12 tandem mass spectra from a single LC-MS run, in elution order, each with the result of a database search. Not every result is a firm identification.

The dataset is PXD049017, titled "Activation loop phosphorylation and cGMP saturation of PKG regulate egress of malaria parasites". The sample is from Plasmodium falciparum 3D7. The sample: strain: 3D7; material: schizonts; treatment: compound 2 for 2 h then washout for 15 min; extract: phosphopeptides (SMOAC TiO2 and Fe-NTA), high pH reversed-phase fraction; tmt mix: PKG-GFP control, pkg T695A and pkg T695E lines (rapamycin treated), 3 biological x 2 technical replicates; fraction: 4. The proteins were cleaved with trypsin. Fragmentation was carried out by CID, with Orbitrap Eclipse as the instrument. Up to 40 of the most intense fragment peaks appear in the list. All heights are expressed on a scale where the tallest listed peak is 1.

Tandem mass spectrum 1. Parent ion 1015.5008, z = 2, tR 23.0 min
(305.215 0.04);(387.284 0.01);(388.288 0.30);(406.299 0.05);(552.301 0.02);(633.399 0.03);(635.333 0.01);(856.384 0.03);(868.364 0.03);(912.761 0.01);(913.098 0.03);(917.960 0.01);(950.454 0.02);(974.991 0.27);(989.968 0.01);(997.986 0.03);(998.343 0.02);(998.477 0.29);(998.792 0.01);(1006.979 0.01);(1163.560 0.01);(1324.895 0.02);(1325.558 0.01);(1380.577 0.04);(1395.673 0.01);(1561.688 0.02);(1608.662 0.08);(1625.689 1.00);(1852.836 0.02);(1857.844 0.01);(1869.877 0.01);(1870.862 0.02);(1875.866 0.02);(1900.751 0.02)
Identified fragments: nothing assigned
Putative peptide: no reliable match

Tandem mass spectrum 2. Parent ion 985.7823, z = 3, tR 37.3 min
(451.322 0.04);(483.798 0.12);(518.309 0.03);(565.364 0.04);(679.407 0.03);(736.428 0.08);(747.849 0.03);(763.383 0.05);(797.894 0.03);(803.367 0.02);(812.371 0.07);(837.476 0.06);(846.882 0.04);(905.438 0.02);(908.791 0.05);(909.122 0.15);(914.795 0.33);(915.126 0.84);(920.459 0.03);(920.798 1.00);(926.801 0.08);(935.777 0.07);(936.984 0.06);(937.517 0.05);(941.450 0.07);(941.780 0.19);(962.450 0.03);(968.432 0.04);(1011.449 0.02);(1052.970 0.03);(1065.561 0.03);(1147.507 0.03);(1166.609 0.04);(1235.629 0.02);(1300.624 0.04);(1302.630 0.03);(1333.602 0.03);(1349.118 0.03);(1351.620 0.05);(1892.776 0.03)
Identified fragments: nothing assigned
Putative peptide: not identified

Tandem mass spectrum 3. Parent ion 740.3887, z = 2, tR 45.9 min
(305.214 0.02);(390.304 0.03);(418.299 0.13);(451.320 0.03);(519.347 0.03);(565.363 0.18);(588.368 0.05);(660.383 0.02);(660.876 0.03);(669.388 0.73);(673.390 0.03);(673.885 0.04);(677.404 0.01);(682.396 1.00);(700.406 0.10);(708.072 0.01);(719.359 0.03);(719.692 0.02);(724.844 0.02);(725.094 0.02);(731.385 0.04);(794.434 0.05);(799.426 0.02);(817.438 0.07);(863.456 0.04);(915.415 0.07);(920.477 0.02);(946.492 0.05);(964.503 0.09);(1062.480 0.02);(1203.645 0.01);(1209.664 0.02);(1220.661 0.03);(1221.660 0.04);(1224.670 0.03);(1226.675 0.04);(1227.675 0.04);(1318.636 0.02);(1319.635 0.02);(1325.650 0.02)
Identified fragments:
mz,ion
451.320,y1
565.363,y2
794.434,y4
1062.480,y6
418.299,b1
519.347,b2
915.415,b5
863.456,y5-H3PO4
964.503,y6-H3PO4
588.368,b3-H3PO4
817.438,b5-H3PO4
390.304,a1
731.385,p-H2O++
305.214,intact tag
Putative peptide: (+304.21)-ITS(+79.97)NDNK(+304.21), 90%
Modified residues: a TMTpro tag on the N-terminus, phosphorylation on S3 and a TMTpro tag on K7
Formula: C47[13C]14H105N12[15N]4O23P
Theoretical neutral mass: 1478.7627 Da
Matched intensity: 26%
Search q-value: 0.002
From protein: Guanidine nucleotide exchange factor (PF3D7_0508500, Q8I418)

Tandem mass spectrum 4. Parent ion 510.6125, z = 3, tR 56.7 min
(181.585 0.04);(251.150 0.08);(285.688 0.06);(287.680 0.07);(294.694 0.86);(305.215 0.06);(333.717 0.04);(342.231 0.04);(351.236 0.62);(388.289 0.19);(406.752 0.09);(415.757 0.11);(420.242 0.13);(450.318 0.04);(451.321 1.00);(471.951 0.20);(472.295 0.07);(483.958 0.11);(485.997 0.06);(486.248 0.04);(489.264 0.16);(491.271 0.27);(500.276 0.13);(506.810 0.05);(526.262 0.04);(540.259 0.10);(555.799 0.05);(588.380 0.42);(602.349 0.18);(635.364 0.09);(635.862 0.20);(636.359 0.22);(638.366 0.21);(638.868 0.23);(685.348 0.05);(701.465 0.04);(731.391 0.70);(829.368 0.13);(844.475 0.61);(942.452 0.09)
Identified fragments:
mz,ion
451.321,y1
588.380,y2
294.694,y2++
701.465,y3
351.236,y3++
415.757,y4++
472.295,y5++
555.799,y6++
420.242,b1
829.368,b4
942.452,b5
540.259,b6++
406.752,y4-H2O++
506.810,y6-H3PO4++
489.264,b2-H3PO4
602.349,b3-H3PO4
731.391,b4-H3PO4
844.475,b5-H3PO4
491.271,b6-H3PO4++
251.150,int(LH)
305.215,intact tag
Putative peptide: (+304.21)-DS(+79.97)LELHK(+304.21), 75%

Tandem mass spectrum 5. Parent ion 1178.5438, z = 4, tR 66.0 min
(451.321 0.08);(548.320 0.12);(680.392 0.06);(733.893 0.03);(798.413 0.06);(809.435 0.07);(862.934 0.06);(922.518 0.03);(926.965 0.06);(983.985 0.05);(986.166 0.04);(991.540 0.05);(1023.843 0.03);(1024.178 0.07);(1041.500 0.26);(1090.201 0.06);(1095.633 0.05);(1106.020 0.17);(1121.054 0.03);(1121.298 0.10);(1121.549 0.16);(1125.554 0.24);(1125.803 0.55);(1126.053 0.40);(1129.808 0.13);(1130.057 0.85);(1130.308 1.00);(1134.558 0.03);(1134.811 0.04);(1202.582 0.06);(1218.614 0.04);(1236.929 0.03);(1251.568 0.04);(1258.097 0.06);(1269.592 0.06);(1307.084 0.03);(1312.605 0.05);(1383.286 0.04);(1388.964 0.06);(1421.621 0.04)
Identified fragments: nothing assigned
Putative peptide: unknown

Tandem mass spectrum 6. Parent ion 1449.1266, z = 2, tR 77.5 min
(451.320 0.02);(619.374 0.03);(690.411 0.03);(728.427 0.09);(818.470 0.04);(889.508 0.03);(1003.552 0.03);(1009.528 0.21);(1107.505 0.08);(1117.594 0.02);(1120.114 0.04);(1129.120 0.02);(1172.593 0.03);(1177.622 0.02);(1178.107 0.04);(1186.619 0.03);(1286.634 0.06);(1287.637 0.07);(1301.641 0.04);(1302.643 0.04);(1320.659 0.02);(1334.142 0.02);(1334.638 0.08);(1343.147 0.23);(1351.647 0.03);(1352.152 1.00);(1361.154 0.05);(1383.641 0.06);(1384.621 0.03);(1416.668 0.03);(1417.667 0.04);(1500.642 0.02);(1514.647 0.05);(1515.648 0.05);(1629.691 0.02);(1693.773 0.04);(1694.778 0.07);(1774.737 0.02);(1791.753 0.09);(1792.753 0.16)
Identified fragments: nothing assigned
Putative peptide: not identified

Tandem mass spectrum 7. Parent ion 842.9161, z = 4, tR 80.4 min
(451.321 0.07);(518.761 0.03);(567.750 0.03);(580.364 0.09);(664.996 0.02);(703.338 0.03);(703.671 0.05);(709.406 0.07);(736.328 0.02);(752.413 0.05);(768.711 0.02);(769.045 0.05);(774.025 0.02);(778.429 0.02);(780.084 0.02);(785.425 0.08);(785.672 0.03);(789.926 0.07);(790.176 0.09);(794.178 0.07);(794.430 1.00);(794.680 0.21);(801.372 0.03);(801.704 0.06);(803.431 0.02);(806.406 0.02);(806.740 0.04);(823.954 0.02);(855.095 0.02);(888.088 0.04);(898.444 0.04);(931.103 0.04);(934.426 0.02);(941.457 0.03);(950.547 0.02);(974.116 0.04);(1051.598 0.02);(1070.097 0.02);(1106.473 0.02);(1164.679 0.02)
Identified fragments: nothing assigned
Putative peptide: not identified

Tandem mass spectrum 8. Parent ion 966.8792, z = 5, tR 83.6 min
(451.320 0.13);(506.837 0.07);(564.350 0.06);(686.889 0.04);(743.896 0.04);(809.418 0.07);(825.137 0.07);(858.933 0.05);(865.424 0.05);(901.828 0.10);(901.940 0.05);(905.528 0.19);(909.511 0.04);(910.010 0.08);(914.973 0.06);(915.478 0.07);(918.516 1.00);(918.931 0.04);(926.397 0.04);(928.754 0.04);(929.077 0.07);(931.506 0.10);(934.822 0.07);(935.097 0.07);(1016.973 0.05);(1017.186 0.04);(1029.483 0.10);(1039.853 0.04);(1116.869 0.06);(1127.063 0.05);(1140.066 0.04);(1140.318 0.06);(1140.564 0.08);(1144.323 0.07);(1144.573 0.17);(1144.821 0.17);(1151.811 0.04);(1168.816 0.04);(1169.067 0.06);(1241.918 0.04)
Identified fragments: nothing assigned
Putative peptide: none found

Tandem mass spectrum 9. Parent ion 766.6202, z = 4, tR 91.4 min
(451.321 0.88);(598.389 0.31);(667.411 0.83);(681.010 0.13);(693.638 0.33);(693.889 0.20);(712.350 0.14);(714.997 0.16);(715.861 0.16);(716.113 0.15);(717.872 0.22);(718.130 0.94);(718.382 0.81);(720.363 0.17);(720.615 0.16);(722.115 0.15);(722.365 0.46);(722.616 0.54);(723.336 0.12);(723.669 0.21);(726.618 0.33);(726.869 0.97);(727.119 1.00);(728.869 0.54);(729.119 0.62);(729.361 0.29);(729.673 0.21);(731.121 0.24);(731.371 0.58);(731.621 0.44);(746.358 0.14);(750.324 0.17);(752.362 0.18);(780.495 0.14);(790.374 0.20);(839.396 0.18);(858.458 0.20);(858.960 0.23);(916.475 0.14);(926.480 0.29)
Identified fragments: nothing assigned
Putative peptide: not identified

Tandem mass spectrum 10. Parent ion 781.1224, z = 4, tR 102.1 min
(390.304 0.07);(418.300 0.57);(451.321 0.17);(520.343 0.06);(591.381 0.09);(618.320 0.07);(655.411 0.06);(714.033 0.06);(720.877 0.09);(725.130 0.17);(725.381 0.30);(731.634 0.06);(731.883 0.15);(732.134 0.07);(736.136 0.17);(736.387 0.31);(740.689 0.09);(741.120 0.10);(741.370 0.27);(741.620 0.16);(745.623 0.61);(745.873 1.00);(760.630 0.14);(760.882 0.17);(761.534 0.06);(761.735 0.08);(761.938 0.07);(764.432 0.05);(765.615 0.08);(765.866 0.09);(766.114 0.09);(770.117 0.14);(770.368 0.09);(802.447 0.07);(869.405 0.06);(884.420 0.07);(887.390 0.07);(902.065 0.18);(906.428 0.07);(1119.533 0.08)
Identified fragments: nothing assigned
Putative peptide: unassigned

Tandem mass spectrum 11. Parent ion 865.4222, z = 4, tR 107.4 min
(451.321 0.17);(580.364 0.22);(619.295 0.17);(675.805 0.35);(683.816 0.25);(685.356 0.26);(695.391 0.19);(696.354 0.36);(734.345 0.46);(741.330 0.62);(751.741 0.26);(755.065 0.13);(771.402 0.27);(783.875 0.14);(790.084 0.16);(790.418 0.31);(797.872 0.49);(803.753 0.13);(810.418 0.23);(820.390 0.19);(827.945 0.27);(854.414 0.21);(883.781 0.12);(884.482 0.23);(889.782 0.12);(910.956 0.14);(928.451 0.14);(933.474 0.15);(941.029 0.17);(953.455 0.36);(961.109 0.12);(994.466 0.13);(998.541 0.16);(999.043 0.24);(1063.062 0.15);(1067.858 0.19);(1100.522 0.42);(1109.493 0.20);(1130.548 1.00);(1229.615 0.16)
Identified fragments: nothing assigned
Putative peptide: unidentified

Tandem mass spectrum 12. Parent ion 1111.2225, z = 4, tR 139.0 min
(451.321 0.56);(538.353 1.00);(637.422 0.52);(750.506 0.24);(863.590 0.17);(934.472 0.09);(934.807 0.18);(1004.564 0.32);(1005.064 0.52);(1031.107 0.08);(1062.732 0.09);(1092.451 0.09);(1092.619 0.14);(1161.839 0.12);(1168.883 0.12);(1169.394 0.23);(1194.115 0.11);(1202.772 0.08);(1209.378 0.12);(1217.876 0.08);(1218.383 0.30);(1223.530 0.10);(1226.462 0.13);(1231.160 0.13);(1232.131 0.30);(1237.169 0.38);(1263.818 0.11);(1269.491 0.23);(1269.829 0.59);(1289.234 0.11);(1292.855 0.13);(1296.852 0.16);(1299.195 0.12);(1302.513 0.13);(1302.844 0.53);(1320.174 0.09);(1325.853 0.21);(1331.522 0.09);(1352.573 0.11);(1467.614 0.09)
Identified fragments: nothing assigned
Putative peptide: not identified